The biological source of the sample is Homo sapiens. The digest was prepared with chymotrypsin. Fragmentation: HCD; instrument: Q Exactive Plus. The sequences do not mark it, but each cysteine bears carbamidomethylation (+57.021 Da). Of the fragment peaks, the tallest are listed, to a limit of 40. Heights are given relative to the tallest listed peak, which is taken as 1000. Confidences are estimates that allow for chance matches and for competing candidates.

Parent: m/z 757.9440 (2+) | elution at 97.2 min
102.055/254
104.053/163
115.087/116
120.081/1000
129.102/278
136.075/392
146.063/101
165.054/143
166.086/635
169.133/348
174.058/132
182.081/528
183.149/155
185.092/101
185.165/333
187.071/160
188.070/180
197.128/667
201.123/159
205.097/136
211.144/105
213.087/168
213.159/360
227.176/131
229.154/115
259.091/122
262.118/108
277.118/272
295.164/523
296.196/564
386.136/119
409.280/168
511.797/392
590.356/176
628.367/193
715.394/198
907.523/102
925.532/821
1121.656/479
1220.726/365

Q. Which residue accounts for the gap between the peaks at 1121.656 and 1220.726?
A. Difference 99.070, in line with valine (V) (residue mass 99.068).

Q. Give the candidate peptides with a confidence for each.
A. TKVADLSPIPVVLY
Chance of being right: 0.99

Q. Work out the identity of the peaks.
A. b9 (925.532), internal PVV (296.196), y1 (182.081), y2 (295.164), b11 (1121.656), b10^2 (511.797), imm(Y) (136.075), b12 (1220.726), b7 (715.394), b6 (628.367), y5 (590.356), internal IPVV (409.280), b9-H2O (907.523)

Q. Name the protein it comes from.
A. 4-hydroxy-2-oxoglutarate aldolase, mitochondrial (HOGA1, Q86XE5), residues 155 to 168.